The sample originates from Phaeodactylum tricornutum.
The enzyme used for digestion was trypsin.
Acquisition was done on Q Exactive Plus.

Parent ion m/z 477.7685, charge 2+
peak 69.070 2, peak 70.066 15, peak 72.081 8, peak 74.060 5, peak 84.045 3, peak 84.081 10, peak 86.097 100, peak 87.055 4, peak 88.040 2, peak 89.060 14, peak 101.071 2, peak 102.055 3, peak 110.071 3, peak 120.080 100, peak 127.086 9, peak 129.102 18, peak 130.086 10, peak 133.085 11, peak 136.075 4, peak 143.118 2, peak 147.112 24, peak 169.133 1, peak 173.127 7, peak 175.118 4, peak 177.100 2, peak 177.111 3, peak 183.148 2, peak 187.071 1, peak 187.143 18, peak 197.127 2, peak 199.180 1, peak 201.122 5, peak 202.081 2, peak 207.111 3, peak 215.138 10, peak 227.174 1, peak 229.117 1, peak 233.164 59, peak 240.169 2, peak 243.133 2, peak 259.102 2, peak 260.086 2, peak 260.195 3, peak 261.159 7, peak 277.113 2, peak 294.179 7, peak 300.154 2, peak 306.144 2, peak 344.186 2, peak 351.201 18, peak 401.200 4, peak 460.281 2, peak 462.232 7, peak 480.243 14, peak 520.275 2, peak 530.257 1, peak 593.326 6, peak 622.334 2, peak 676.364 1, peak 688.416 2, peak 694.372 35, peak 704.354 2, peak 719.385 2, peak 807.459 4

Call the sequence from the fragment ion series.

The 2+ precursor ion, m/z 477.7685, has neutral mass 953.522 Da.

The y-ion series, read from the C-terminus, with a start of 19.018 (water plus a proton):
y1 147.112: +128.094 = K
y2 294.179: +147.067 = F
y3 351.201: +57.022 = G
y4 480.243: +129.042 = E
y5 593.326: +113.083 = L/I
y6 694.372: +101.046 = T
y7 807.459: +113.087 = L/I
Subtracting the last y ion from MH+: 147.07 = F

The sequence assigned to this spectrum is FITIEGFK, and its computed mass is 953.522 Da. Caveat: nothing in these steps tells L from I.

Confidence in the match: 0.99
Interpreted peaks: T immonium (74.060), E-18 immonium (84.045), K-17 immonium (84.081), L/I immonium (86.097), E immonium (102.055), F immonium (120.080), y(1)-18 (129.102), y(1)-17 (130.086), y(1) (147.112), int EG (187.071), int IT-28 (187.143), int IT-18 (197.127), int IT (215.138), a(2) (233.164), int IE (243.133), b(2) (261.159), y(2) (294.179), int IEG (300.154), y(3) (351.201), int TIEG (401.200), y(4)-18 (462.232), y(4) (480.243), y(5) (593.326), y(6)-18 (676.364), y(6) (694.372), y(7) (807.459)